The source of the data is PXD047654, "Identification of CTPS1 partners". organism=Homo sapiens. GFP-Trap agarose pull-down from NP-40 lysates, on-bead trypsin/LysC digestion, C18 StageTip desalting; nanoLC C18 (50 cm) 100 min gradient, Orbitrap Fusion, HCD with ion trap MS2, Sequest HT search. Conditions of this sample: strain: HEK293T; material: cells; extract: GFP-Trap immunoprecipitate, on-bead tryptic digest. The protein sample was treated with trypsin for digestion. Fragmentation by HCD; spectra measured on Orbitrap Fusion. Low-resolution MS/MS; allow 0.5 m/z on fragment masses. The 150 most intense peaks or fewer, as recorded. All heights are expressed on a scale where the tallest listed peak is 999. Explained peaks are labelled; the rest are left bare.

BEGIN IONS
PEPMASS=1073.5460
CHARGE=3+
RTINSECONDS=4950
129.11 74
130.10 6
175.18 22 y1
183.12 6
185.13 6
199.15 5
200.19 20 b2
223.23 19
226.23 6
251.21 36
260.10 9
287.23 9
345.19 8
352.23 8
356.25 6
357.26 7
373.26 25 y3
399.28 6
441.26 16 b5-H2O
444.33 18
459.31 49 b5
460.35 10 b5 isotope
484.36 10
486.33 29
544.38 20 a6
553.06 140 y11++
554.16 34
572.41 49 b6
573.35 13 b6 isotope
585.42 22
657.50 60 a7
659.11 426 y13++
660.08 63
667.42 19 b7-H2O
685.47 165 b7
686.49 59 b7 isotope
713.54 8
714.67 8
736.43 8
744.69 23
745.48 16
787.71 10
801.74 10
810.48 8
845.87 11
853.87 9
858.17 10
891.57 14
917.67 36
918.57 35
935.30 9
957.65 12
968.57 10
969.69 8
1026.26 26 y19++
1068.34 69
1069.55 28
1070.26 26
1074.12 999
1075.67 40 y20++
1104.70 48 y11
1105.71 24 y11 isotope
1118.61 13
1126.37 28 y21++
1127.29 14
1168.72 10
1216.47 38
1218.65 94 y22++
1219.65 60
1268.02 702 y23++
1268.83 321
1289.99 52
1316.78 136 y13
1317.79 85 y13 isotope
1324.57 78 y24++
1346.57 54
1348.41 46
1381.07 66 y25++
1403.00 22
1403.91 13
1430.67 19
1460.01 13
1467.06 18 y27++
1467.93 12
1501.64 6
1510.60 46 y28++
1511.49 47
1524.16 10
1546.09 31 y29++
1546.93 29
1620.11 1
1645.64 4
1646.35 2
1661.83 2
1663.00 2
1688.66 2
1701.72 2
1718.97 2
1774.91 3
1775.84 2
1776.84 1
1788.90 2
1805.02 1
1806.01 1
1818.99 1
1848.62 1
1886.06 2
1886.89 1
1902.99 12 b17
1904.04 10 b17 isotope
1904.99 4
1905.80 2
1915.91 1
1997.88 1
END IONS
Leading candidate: KASGDLIPWTVSEQFQDPDFGGLSGGRVVR
Certainty: confident
Calculated mass: 3217.6156 Da
Precursor error: +0.2 ppm
Share of listed intensity explained: 50%
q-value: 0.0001
Observed mass: 3217.616 Da